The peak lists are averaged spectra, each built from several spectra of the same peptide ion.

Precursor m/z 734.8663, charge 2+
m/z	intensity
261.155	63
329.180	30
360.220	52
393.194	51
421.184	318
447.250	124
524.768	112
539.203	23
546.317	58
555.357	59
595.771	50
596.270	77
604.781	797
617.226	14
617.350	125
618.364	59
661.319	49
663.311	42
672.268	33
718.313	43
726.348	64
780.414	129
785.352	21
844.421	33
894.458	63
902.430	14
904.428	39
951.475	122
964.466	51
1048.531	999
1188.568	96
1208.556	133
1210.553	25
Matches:
- FLC[+57.0215]PGNYAVSGGVK (99%)
Intensity explained: 88%
Bond coverage: 10 of 13
Assignments: 261.155 [b2] | 360.220 [y4] | 393.194 [a3] | 421.184 [b3] | 447.250 [y5] | 524.768 [y11^2] | 546.317 [y6] | 595.771 [y12-H2O^2] | 596.270 [y12-NH3^2] | 604.781 [y12^2] | 617.350 [y7] | 618.364 [y7+i] | 661.319 [y13^2] | 672.268 [b6-NH3] | 726.348 [precursor-NH3^2] | 780.414 [y8] | 894.458 [y9] | 951.475 [y10] | 1048.531 [y11] | 1208.556 [y12]

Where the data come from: Sample origin: Zea mays. Precursors were fragmented using CID.